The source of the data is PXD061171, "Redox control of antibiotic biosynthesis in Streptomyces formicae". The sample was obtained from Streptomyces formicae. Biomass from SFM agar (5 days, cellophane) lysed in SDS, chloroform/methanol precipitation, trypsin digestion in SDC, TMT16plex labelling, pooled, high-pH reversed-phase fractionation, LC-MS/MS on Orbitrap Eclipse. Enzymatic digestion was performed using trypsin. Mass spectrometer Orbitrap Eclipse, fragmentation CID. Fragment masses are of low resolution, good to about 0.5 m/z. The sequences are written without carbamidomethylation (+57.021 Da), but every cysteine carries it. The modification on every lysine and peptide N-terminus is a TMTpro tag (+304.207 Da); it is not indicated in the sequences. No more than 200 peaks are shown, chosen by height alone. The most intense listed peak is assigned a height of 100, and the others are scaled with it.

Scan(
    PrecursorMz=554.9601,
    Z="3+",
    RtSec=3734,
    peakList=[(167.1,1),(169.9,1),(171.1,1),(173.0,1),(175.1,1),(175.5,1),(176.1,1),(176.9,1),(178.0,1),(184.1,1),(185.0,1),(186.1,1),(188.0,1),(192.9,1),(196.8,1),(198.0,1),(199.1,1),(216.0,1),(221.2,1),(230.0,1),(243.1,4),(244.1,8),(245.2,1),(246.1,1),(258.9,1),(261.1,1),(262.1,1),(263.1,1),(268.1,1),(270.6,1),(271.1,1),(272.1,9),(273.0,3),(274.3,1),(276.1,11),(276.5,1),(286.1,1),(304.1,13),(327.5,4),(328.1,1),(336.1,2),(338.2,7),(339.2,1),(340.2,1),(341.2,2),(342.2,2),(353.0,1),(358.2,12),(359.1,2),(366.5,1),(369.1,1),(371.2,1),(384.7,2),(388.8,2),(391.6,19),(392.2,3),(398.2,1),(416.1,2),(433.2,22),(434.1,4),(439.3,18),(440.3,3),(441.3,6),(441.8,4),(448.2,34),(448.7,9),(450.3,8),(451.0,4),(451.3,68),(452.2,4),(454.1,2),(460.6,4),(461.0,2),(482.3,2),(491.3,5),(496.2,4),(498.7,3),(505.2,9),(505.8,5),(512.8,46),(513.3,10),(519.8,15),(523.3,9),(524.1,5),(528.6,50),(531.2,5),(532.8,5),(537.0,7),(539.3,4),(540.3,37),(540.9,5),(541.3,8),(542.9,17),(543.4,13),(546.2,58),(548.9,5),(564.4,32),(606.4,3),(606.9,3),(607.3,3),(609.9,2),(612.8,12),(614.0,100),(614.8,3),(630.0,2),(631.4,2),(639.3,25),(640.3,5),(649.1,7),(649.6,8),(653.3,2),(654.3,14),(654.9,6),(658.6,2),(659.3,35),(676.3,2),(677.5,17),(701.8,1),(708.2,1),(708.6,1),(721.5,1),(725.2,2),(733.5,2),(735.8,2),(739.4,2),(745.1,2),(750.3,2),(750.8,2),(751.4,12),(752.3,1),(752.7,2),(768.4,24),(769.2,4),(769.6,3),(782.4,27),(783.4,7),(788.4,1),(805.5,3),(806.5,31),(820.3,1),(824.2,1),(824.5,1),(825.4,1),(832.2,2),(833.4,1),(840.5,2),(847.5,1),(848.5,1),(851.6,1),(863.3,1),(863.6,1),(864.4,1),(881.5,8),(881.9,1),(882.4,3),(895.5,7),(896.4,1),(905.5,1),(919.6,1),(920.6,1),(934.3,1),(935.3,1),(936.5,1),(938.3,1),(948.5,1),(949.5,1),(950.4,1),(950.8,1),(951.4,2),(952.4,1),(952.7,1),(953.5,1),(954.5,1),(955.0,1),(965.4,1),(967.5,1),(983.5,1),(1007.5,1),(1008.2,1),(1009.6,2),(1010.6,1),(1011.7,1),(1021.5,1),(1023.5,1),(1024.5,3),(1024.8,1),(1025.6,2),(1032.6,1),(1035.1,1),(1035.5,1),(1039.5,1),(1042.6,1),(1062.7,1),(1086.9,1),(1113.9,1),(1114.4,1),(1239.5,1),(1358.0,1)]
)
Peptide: EGYQIEVTTYR (99%)
Calculated mass: 1661.8585 Da; Matched intensity: 29%; Protein match: tRNA nucleotidyltransferase (KY5_4047c, A0A291QC85); Observed mass: 1661.858 Da
Peak identities:
y2	338.2
y6^2	384.7
y3	439.3
y3+i	440.3
y7^2	441.3
b5^2	448.2
b2	491.3
y8^2	505.2
b6^2	512.8
y4-17	523.3
y4	540.3
b8^2	612.8
y5	639.3
y5+i	640.3
b3	654.3
y6-18	750.3
y6-17	751.4
y6-17+i	752.3
y6	768.4
y6+i	769.2
b4	782.4
b4+i	783.4
y7	881.5
b5	895.5
b5+i	896.4
y8	1009.6
y8+i	1010.6
b6	1024.5